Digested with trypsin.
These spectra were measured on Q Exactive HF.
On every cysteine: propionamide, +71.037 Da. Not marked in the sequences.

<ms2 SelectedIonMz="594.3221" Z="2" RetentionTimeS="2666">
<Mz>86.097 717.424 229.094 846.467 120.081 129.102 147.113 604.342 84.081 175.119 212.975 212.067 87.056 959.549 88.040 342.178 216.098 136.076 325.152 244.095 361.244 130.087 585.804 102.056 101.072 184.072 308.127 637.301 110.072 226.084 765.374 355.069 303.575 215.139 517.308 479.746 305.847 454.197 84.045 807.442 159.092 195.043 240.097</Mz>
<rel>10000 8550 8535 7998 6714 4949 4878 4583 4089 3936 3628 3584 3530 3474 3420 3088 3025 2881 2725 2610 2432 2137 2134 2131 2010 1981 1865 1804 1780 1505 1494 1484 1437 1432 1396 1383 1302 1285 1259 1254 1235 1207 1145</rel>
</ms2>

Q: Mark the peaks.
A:
175.119	y1 +R
517.308	y4 +TQL
604.342	y5 +S
717.424	y6 +L
846.467	y7 +E
959.549	y8 +L
229.094	b2 +NN
342.178	b3 +L
212.067	b2-NH3
325.152	b3-NH3
454.197	b4-NH3
87.056	a1
585.804	prec-NH3++
84.045	imm(E-H2O)
86.097	imm(L/I)
101.072	imm(Q)
102.056	imm(E)

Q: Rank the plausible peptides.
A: {"NNLELSTQLR": 0.99}

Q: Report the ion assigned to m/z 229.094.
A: m/z 229.094, ion b2, the first 2 residues (NN), charge 1+.

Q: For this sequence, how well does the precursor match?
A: The error is -0.8 ppm, given a calculated m/z of 594.3226.

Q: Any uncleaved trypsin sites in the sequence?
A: Missed sites: 0.

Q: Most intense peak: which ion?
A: The identity of the m/z 86.097 peak is imm(L/I): the immonium ion of leucine or isoleucine.